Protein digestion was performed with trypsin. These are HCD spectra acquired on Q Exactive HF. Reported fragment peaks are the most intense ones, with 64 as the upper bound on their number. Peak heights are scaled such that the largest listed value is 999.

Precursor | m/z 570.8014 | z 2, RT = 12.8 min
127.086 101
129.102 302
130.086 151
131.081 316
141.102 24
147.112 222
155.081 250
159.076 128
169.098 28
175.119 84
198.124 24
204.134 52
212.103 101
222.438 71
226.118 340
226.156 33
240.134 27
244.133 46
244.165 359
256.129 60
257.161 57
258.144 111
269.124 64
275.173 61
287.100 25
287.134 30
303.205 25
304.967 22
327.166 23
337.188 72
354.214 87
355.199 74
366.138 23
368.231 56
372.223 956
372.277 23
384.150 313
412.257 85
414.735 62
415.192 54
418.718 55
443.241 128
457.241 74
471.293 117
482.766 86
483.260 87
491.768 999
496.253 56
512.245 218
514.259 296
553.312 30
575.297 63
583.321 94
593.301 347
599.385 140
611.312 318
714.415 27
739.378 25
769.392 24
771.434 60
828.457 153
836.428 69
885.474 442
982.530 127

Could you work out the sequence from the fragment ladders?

The precursor has m/z 570.8014 and charge 2+, which gives a neutral mass of 1139.588 Da.

y ions, from the C-terminus, starting at water plus a proton (19.018):
y1 147.112: +128.094 = K
y2 275.173: +128.061 = Q
y3 372.223: +97.050 = P
y4 471.293: +99.070 = V
y5 599.385: +128.092 = K
y6 714.415: +115.030 = a mass that would fit D
y7 771.434: +57.019 = G
y8 828.457: +57.023 = G
y9 885.474: +57.017 = G
y10 982.530: +97.056 = P
Remaining mass between the last y ion and MH+: 158.07 = possibly A + S, or G + T

b series, N-terminal residue first, counted from a proton (1.007):
b2 159.076: +158.069 = possibly A + S, or G + T
b3 256.129: +97.053 = P
b ion 769.392: +513.263 = a gap that this step does not resolve
The last b ion falls 353.19 short of MH+ minus water, which corresponds to a gap that this step does not resolve

Together the steps give <158.069>PGGG<115.030>KVPQK, with each open stretch written as its mass.

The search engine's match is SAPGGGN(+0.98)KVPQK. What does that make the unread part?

158.069 = SA (calculated 158.069)
115.030 = N(+0.98) (calculated 115.027)
Peptide mass: 1139.593 Da (calculated).

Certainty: high, 99%
Interpreted peaks:
127.086	PG-CO internal
129.102	y1-H2O
130.086	y1-NH3
131.081	a2
141.102	AP-CO internal
147.112	y1
155.081	PG internal
159.076	b2
169.098	AP internal
198.124	PQ-CO internal
212.103	PGG internal
226.118	PQ internal
256.129	b3
257.161	y2-H2O
258.144	y2-NH3
269.124	PGGG internal
275.173	y2
287.100	GGGN(+0.98) internal
354.214	y3-H2O
355.199	y3-NH3
372.223	y3
384.150	PGGGN(+0.98) internal
414.735	y8²⁺
443.241	y9²⁺
471.293	y4
483.260	y10-NH3²⁺
491.768	y10²⁺
512.245	PGGGN(+0.98)K internal
599.385	y5
714.415	y6
769.392	b9
771.434	y7
828.457	y8
885.474	y9
982.530	y10